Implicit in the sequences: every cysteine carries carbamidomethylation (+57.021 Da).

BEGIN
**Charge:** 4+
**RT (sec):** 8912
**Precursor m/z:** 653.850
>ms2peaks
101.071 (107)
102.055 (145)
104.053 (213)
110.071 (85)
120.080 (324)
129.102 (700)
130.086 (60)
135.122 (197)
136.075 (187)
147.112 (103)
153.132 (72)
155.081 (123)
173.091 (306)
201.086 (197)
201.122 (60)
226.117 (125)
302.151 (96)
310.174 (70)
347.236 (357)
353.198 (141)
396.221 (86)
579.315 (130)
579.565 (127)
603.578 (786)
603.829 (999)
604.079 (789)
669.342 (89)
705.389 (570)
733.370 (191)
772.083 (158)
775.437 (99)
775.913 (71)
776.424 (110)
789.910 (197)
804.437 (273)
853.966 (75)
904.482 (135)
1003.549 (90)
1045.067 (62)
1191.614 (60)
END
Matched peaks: [(101.07, "Q immonium"), (102.06, "E immonium"), (104.05, "M immonium"), (129.10, "y1-H2O"), (130.09, "y1-NH3"), (136.08, "Y immonium"), (147.11, "y1"), (173.09, "a2"), (201.09, "b2"), (310.17, "y2"), (353.20, "y6++"), (396.22, "internal PGLQ"), (579.32, "y20++++"), (579.57, "y20++++ M+1"), (603.58, "y21++++"), (603.83, "y21++++ M+1"), (604.08, "y21++++ M+2"), (705.39, "y6"), (772.08, "y20+++"), (804.44, "y21+++"), (1045.07, "y18++")]
Best match: AEPPQAMNALMRLNQLKPGLQYK via the M+1 peak 90%
Modified residues: none
Theoretical neutral mass: 2610.3774 Da
Bonds covered: 6 of 22
Order not fixed by the main ion series: A1-E2, P4-Q5, A6-K17, P18-Q21

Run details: Sample origin: Homo sapiens. Digestion of the proteins employed trypsin. Fragmentation: HCD.